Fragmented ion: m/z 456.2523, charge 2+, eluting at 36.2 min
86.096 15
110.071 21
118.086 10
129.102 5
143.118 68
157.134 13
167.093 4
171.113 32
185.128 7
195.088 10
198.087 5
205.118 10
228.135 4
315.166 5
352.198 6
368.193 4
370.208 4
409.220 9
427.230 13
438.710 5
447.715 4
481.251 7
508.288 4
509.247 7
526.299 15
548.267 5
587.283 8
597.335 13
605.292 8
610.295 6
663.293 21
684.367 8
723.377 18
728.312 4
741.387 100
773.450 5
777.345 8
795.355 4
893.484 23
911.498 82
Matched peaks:
  741.387 y8
  911.498 precursor
  143.118 a2
  171.113 b2
  110.071 Imm-H
  723.377 y8-H2O
  526.299 y5
  86.096 Imm-L/I
  597.335 y6
  427.230 y4
  195.088 GH internal
  409.220 y4-H2O
  684.367 y7
  352.198 y3-H2O
  315.166 b4
  508.288 y5-H2O
  167.093 GH-CO internal
  370.208 y3
  228.135 b3
  368.193 b5-H2O
Possible identities:
1. AVGSAVGHTL (99%)
Calculated mass: 910.4872 Da
Precursor error: +3.1 ppm
Explained intensity: 72%
Cleavages seen: 6 of 9
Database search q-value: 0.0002
Source protein: Coiled-coil-helix-coiled-coil-helix domain-containing protein 2 (CHCHD2, Q9Y6H1)
Protein positions: 67-76
Observed mass: 910.490 Da

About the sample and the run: In terms of species, the sample is from Homo sapiens. Sample conditions: run type: fraction series; strain: SK-N-MC expressing HLA-A*02:01; material: cells; health: Ewing sarcoma; treatment: untreated; extract: HLA class I peptides (bb7.2 immunoprecipitation); fraction: 4. Prep note: protease digestion skipped. Data acquired on Orbitrap Fusion.